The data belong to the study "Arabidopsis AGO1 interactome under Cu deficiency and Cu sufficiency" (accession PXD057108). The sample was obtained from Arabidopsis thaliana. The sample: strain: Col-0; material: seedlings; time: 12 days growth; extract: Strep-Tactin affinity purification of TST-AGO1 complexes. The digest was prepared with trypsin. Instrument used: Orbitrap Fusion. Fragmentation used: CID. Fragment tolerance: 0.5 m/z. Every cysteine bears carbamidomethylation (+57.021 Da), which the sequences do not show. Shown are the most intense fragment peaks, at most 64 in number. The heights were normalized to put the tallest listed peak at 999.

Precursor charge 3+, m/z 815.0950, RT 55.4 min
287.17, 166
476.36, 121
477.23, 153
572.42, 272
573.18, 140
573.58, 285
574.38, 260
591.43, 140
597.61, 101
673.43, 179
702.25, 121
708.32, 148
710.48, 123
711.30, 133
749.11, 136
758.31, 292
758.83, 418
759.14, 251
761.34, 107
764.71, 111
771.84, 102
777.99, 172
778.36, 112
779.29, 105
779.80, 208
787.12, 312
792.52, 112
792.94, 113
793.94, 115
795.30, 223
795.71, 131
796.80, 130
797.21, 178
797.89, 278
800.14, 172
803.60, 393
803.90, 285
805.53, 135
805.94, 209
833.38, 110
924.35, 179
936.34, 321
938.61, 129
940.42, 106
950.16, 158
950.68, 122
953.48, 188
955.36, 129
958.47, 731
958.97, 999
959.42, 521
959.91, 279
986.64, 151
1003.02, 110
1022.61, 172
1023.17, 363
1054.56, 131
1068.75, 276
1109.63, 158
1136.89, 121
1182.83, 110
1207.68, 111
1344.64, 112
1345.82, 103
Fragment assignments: {"476.36": "y4", "573.58": "y5 +P", "710.48": "y6 +H", "953.48": "y8 +QD", "1068.75": "y9 +D", "591.43": "y10(2+) +L", "1344.64": "y11 +Y", "958.97": "y16(2+)", "1022.61": "y17(2+) +K", "1136.89": "y19(2+) +DL", "287.17": "b3 +NGD", "986.64": "b9", "936.34": "b16(2+)", "1345.82": "y11 isotope"}
Leading candidate: NGDLKPYVVLYLDQDHPLSTR
Reliability: 99%
Close rivals: none
Mods: none
Chemical formula: C110H171N29O34
Monoisotopic mass: 2442.2543 Da
Error: +3.6 ppm
Intensity explained: 25%
Neutral mass: 2442.263 Da
Order not fixed by the main ion series: N1-G2, P6-V9, Q14-D15, L18-R21